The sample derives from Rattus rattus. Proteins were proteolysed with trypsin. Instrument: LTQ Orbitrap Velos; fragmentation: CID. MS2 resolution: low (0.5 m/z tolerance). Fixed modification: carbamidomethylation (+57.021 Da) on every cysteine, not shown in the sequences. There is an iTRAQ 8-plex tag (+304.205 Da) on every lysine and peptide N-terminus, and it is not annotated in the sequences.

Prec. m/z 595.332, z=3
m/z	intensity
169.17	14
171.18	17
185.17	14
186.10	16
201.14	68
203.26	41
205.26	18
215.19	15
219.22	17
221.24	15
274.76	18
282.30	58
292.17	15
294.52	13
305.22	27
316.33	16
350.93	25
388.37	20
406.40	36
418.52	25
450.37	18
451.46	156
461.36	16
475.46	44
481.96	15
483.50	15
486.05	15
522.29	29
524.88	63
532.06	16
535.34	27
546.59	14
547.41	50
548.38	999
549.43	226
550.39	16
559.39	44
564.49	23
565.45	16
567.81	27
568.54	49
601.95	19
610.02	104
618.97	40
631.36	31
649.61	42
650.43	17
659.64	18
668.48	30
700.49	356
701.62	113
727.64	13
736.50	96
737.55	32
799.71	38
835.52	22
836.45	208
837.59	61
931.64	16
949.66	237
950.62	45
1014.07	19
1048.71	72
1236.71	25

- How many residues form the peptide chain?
  11 residues in total.

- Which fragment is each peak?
  451.46 y(1), 548.38 y(2), 649.61 y(3), 736.50 y(4), 835.52 y(5), 418.52 y(5)^2, 567.81 y(8)^2, 406.40 b(1), 535.34 b(2), 836.45 b(5), 949.66 b(6), 1048.71 b(7), 524.88 b(7)^2, 1236.71 b(9), 618.97 b(9)^2, 610.02 b(9)-H2O^2, 549.43 y(2) M+1, 737.55 y(4) M+1, 837.59 b(5) M+1, 950.62 b(6) M+1

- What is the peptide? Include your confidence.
  TEDGEIVSTPK - 0.99

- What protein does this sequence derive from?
  Nucleoporin 160 (Nup160, D3ZBL6, Rattus norvegicus), residues 919 to 929.

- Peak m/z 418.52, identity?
  Peak at m/z 418.52, assigned y(5)^2: the last 5 residues (VSTPK), charge 2+.

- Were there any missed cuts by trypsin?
  No site was missed.